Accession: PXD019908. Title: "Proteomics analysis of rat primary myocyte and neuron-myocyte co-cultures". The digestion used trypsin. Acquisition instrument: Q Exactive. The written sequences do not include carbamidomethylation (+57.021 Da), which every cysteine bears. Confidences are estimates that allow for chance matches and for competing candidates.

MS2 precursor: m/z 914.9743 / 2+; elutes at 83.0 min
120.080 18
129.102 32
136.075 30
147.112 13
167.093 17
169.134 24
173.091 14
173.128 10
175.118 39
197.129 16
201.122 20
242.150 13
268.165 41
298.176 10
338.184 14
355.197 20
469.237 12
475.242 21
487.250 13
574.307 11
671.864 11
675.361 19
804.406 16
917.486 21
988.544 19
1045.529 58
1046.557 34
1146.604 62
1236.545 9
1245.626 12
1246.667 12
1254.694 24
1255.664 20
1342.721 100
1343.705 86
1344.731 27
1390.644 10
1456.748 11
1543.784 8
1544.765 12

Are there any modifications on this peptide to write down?
No modification to report.

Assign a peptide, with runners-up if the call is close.
ATISNPVTGALETVHYR
Posterior probability: 0.99

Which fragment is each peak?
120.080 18 ?
129.102 32 ?
136.075 30 immonium Y
147.112 13 ?
167.093 17 ?
169.134 24 internal PV-CO
173.091 14 b2
173.128 10 internal IS-CO
175.118 39 y1
197.129 16 internal PV
201.122 20 internal IS
242.150 13 internal GAL
268.165 41 b3-H2O
298.176 10 internal PVT
338.184 14 y2
355.197 20 b4-H2O
469.237 12 b5-H2O
475.242 21 y3
487.250 13 b5
574.307 11 y4
671.864 11 y12^2
675.361 19 y5
804.406 16 y6
917.486 21 y7
988.544 19 ?
1045.529 58 y9
1046.557 34 ?
1146.604 62 y10
1236.545 9 ?
1245.626 12 ?
1246.667 12 ?
1254.694 24 ?
1255.664 20 b13
1342.721 100 y12
1343.705 86 ?
1344.731 27 ?
1390.644 10 ?
1456.748 11 y13
1543.784 8 y14
1544.765 12 ?

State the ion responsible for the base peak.
The peak at m/z 1342.721 is assigned to y12, which represents the last 12 residues (PVTGALETVHYR), charge 1+.